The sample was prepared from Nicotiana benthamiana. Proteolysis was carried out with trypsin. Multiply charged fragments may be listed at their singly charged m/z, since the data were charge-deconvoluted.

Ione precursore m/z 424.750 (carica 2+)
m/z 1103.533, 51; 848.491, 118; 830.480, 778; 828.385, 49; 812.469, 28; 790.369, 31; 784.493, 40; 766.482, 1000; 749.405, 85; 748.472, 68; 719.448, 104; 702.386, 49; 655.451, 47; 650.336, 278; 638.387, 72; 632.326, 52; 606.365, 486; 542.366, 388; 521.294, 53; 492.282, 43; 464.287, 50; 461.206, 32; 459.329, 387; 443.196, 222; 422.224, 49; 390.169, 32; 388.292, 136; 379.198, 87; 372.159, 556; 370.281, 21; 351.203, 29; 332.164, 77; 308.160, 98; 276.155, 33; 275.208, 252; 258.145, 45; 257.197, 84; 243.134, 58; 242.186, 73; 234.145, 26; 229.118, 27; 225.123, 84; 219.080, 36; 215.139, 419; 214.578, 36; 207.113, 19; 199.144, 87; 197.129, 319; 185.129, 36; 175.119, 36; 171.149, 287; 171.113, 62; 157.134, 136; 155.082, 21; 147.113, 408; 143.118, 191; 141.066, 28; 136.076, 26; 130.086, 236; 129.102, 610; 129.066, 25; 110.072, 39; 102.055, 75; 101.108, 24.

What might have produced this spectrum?
ELM(+15.99)ALKK (99%)

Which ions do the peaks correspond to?
129.102 = y1-H2O, 372.159 = b3-H2O, 606.365 = y5, 215.139 = a2, 147.113 = y1, 542.366 = y5-CH4SO, 459.329 = y4, 275.208 = y2, 130.086 = y1-NH3, 443.196 = b4-H2O, 388.292 = y3, 848.491 = precursor, 719.448 = y6, 225.123 = b2-H2O, 257.197 = y2-H2O, 332.164 = internal-LM(+15.99)A, 102.055 = a1, 638.387 = b6-CH4SO, 243.134 = b2, 702.386 = b6, 655.451 = y6-CH4SO, 461.206 = b4, 390.169 = b3, 101.108 = imm. K, 370.281 = y3-H2O